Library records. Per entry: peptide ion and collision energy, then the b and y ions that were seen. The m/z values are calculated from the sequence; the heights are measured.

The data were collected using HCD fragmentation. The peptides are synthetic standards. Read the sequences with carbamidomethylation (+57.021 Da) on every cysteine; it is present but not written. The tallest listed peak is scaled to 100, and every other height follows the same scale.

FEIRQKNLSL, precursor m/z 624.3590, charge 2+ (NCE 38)
132.102 41 y1
219.134 71 y2
277.118 96 b2
401.732 24 b6++
458.754 85 b7++
515.296 16 b8++
546.303 56 b4
674.362 38 b5
802.457 100 b6
916.500 85 b7
971.600 18 y8

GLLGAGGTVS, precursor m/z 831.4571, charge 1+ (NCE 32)
171.113 62 b2
205.118 50 y2
284.197 53 b3
306.166 12 y3
341.218 97 b4
412.255 100 b5
420.209 22 y5
469.277 62 b6
491.246 25 y6
526.298 50 b7
548.267 69 y7
627.346 81 b8
661.352 59 y8
726.414 28 b9

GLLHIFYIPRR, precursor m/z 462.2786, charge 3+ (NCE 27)
171.113 11 b2
175.119 7 y1
214.640 3 y3++
271.182 1 y4++
284.197 2 b3
352.714 3 y5++
421.256 6 b4
426.248 27 y6++
428.273 13 y3
482.790 67 y7++
534.340 3 b5
541.357 2 y4
551.319 100 y8++
605.858 1 b10++
607.861 65 y9++
681.408 3 b6
704.420 2 y5
844.472 5 b7
851.489 6 y6
964.573 3 y7